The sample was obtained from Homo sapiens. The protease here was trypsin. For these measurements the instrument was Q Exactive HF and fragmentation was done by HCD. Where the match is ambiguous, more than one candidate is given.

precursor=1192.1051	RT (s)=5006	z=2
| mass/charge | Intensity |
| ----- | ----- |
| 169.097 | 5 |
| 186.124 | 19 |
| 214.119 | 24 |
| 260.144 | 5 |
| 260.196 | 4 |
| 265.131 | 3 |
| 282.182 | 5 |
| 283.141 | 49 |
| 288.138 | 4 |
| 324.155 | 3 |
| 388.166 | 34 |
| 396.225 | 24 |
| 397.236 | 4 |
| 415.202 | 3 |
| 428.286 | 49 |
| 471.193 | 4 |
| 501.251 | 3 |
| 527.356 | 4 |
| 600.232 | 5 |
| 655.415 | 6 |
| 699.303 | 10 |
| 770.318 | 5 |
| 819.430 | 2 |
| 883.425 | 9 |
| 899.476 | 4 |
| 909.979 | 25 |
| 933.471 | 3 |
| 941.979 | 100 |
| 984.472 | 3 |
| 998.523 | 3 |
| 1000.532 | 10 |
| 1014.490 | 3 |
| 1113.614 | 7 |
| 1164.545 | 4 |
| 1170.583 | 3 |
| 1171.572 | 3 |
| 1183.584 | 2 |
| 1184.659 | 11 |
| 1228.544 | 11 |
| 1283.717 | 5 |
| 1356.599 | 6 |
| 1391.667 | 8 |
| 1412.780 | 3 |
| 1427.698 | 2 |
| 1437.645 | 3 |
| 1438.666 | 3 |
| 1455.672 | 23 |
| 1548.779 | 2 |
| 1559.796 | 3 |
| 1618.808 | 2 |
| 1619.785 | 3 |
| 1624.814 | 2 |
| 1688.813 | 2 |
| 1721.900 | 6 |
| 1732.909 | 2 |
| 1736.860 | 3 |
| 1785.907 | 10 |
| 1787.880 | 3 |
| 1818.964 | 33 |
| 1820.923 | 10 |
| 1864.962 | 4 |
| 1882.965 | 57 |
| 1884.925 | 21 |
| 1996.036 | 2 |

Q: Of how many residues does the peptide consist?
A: 21 residues in total.

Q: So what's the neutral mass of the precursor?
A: The calculation (m/z − 1.00728) × 2 returns 2382.196 Da.

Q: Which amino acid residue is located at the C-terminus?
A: Lysine, i.e. K.

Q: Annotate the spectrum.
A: 260.196 y(2) +LK | 428.286 y(4) +PA | 527.356 y(5) +V | 655.415 y(6) +Q | 899.476 y(8) +ED | 1000.532 y(9) +T | 1113.614 y(10) +L | 1184.659 y(11) +A | 1283.717 y(12) +V | 1412.780 y(13) +E | 1559.796 y(14) +M(+15.99) | 1688.813 y(15) +E | 1785.907 y(16) +P | 1882.965 y(17) +P | 941.979 y(17)(2+) | 1996.036 y(18) +L | 998.523 y(18)(2+) | 214.119 b(2) +NV | 388.166 b(3) +C(+71.04) | 501.251 b(4) +L | 1721.900 y(16)-CH4SO | 1864.962 y(17)-H2O | 909.979 y(17)-CH4SO(2+) | 933.471 y(17)-NH3(2+) | 186.124 a(2) | 1183.584 p-NH3(2+) | 169.097 int(PA) | 260.144 int(C(+71.04)L-CO) | 282.182 int(PAL) | 288.138 int(C(+71.04)L) | 324.155 int(PPE) | 396.225 int(QVPA) | 471.193 int(PPEM(+15.99)) | 600.232 int(PPEM(+15.99)E) | 699.303 int(PPEM(+15.99)EV)

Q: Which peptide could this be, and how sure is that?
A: NVC(+71.04)LPPEM(+15.99)EVALTEDQVPALK - 0.90

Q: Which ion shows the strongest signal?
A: m/z 941.979 is y(17)(2+): the last 17 residues (PPEMEVALTEDQVPALK), charge 2+.

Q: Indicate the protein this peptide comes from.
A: Microtubule-associated protein 4 (MAP4, P27816), residues 533 to 553.

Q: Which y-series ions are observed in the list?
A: y2, y4, y5, y6, y8, y9, y10, y11, y12, y13, y14, y15, y16, y17 and y18.